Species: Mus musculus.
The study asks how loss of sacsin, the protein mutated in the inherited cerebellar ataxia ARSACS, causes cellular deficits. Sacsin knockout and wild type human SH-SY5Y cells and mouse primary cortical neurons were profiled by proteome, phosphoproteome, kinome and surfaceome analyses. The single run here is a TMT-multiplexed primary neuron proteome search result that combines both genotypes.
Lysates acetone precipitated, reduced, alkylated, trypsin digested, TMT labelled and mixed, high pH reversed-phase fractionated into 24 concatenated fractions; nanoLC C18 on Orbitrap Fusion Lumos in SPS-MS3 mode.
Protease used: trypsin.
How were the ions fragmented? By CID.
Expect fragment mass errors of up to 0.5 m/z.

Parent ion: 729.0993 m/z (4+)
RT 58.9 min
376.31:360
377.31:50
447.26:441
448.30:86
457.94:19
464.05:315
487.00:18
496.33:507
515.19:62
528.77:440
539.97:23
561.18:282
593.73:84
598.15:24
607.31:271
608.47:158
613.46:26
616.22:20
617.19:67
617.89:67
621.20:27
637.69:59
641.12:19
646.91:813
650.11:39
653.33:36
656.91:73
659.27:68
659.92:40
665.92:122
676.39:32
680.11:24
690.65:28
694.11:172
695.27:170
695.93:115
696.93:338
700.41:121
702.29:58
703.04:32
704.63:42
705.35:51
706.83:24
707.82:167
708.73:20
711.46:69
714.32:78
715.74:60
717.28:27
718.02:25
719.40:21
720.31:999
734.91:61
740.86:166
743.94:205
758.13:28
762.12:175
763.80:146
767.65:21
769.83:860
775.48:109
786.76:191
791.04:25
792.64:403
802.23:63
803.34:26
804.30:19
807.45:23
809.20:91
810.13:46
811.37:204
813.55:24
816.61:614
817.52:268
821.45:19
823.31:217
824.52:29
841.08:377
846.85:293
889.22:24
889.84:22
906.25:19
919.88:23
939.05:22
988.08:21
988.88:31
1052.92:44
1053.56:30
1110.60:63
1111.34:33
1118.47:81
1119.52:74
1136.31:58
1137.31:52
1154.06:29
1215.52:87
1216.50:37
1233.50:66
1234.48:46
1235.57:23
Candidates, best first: {"(tmt)-ESS(ph)PPREEAPPPPPPTEDSC(cam)AK(tmt)": "favoured, 75%", "(tmt)-ES(ph)SPPREEAPPPPPPTEDSC(cam)AK(tmt)": "outside chance, 25%"}
Same sequence; the site is what is uncertain.
Source protein: DNA-binding protein SATB2 (Satb2, Q8VI24); Protein positions: 592-613; Taxon: Mus musculus; Observed mass: 2912.368 Da
Assignments for the leading candidate: b9++ at 646.91; y2+ at 447.26; b12++ at 792.64; b13++ at 841.08; y1+ at 376.31; y14++ at 846.85; y3+ at 607.31; b11++ at 743.94; y13++ at 811.37; y4+ at 694.11; y10++ at 665.92; y5+ at 809.20; y9-H2O+ at 1215.52; y2+ 13C at 448.30; y8-H2O+ at 1118.47; y11++ at 714.32; y9+ at 1233.50; b18++ at 1110.60; b3-H3PO4+ at 515.19; y1+ 13C at 377.31; y9+ 13C at 1234.48; y5+ 13C at 810.13; b19++ at 1154.06; b5+ at 807.45